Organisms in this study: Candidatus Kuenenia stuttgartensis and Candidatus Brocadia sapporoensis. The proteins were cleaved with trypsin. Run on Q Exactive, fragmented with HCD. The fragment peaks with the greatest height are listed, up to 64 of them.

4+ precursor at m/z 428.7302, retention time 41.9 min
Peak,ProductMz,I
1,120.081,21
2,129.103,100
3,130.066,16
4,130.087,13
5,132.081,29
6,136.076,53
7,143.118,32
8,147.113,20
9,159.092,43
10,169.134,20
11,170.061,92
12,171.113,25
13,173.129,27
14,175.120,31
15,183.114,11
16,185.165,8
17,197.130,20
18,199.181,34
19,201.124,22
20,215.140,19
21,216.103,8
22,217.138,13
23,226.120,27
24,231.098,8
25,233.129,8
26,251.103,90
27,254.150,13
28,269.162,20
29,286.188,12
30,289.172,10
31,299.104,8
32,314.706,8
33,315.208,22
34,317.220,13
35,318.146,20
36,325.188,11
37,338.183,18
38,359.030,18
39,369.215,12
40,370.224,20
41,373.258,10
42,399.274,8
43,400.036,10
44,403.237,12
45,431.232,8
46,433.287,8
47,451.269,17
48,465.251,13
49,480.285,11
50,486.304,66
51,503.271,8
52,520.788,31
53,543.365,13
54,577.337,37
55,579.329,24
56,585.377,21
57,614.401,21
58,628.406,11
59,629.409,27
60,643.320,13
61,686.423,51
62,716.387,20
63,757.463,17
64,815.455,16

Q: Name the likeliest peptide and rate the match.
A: WEEVKPQVHQIYR
P(correct): 0.99

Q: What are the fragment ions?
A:
Y immonium 136.076
W immonium 159.092
y1 175.120
y2 338.183
y3 451.269
y8^2+ 520.788
y4 579.329
y5 716.387
y6 815.455

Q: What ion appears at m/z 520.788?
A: The peak at m/z 520.788 is assigned to y8^2+, which represents the last 8 residues (PQVHQIYR), charge 2+.

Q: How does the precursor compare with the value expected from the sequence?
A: A theoretical m/z of 428.7283 puts the error at +4.4 ppm.